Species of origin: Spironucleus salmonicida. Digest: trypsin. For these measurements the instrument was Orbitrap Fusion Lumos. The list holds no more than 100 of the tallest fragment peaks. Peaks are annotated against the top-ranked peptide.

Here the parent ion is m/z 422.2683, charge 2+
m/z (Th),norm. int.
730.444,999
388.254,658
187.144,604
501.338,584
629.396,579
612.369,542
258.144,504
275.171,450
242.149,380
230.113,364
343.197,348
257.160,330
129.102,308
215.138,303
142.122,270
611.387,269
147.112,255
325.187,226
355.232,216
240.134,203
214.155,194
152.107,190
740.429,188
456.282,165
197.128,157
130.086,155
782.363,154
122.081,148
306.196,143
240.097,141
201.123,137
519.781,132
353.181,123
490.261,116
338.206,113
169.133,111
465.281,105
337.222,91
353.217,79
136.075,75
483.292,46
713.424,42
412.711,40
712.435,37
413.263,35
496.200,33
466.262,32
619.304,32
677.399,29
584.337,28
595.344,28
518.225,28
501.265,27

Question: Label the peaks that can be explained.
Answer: 147.112 y1 +K, 275.171 y2 +Q, 388.254 y3 +I, 501.338 y4 +I, 629.396 y5 +Q, 730.444 y6 +T, 215.138 b2 +LT, 343.197 b3 +Q, 456.282 b4 +I, 129.102 y1-H2O, 130.086 y1-NH3, 257.160 y2-H2O, 258.144 y2-NH3, 612.369 y5-NH3, 712.435 y6-H2O, 713.424 y6-NH3, 197.128 b2-H2O, 325.187 b3-H2O, 187.144 a2, 413.263 prec-H2O²⁺, 214.155 internal QI-CO, 230.113 internal TQ, 242.149 internal QI, 355.232 internal QII, 483.292 internal QIIQ

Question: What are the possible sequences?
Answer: LTQIIQK - secure

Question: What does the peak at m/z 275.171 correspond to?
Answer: m/z 275.171 corresponds to y2, i.e. the last 2 residues (QK), charge 1+.

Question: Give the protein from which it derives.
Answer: Uncharacterized protein (SS50377_21659, A0A9P8LXL8), residues 585 to 591; number of other genes with the same peptide: 3.

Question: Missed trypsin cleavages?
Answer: None present.